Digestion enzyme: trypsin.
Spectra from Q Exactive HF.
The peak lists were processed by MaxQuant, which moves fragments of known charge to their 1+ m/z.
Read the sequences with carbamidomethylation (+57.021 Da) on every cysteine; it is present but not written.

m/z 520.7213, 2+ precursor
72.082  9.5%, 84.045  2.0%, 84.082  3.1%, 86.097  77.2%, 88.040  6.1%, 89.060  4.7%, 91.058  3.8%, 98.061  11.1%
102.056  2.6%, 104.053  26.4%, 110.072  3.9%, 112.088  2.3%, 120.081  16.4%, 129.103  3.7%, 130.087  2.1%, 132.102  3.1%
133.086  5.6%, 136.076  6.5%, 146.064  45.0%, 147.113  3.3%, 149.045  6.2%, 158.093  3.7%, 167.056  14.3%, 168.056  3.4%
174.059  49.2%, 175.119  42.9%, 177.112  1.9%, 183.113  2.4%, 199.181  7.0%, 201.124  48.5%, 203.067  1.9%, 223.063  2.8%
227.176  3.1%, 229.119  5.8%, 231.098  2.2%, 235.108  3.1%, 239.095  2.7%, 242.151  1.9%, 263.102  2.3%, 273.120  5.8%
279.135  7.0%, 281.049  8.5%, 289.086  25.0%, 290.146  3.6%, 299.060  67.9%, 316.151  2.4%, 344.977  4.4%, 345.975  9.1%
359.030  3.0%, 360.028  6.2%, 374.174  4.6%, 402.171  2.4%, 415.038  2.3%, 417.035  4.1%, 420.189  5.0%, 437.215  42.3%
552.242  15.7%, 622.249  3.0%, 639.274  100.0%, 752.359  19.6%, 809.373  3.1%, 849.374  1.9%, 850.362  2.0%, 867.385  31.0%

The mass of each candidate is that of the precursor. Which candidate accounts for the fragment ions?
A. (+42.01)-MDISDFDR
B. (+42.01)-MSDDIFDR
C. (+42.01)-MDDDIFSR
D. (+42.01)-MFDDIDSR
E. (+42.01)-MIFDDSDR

It's A: (+42.01)-MDISDFDR. Per candidate, the matched b and y ions number 10 for A, 5 for B, 5 for C, 3 for D and 4 for E.

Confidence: very strong
Labelled peaks: imm. L/I (86.10), imm. D (88.04), imm. M (104.05), imm. R-NH3 (112.09), imm. F (120.08), a1 (146.06), y1-NH3 (158.09), b1 (174.06), y1 (175.12), internal-IS-H2O (183.11), internal-IS (201.12), internal-SD (203.07), internal-DI (229.12), internal-DF-CO (235.11), internal-DF (263.10), y2-NH3 (273.12), b2 (289.09), y2 (290.15), internal-DIS (316.15), a3 (374.17), b3 (402.17), y3-NH3 (420.19), y3 (437.22), y4 (552.24), y5-NH3 (622.25), y5 (639.27), y6 (752.36), y7-H2O (849.37), y7-NH3 (850.36), y7 (867.39)